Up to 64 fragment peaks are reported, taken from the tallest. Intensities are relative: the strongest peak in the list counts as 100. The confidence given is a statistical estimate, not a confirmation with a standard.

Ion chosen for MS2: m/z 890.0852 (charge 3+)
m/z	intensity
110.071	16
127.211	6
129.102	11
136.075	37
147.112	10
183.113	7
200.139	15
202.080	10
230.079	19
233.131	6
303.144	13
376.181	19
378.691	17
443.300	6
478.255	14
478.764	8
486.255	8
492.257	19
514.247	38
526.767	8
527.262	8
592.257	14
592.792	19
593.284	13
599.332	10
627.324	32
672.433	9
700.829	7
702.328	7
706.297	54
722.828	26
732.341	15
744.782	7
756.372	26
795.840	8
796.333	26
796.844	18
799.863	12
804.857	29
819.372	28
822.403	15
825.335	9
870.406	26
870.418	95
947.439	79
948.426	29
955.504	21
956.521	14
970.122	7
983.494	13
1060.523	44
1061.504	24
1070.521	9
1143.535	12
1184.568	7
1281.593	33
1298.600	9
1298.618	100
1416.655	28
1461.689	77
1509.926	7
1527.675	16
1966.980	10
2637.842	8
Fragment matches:
ion	m/z
y1 +K	147.11
y3 +ND	376.18
y5 +SE	592.26
y6 +N	706.30
y7 +I	819.37
y9 +GA	947.44
y10 +I	1060.52
y14^2	799.86
b4	514.25
b5 +L	627.32
b6 +Q(deam)	756.37
b6^2	378.69
b7 +N	870.42
b8 +I	983.49
b8^2	492.26
b9 +S	1070.52
b10 +N	1184.57
b10^2	592.79
b11 +N	1298.62
b12 +Y	1461.69
b13^2 +M(ox)	804.86
y1-H2O	129.10
y17-NH3^2	948.43
b2-NH3	303.14
b9-H2O^2	526.77
b9-NH3^2	527.26
b11-NH3	1281.59
b12-NH3^2	722.83
a4	486.26
a8	955.50
SN internal	202.08
H immonium	110.07
Y immonium	136.08
What it could be:
- YRGHLQ(deam)NISNNYM(ox)IGAINSENDK (0.98)
Modified residues: deamidation on Q6 and oxidation on M13
Elemental formula: C112H174N34O40S
Monoisotopic mass: 2667.2347 Da
Mass error: -0.4 ppm
Share of listed intensity explained: 71%
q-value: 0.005
From protein: Aconitate hydratase, mitochondrial (DASC09_030410, A0AAV5QMB7)
Protein positions: 608-630
Measured neutral mass: 2667.234 Da

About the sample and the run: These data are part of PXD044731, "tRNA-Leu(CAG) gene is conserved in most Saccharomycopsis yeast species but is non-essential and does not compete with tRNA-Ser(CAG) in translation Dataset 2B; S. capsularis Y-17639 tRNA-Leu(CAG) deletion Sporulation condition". Species sampled: Saccharomycopsis capsularis. Peptides were produced with trypsin as the protease. What were the spectra measured on? Q Exactive. Processing: isotope clusters collapsed and converted to charge 1; other peaks left as measured.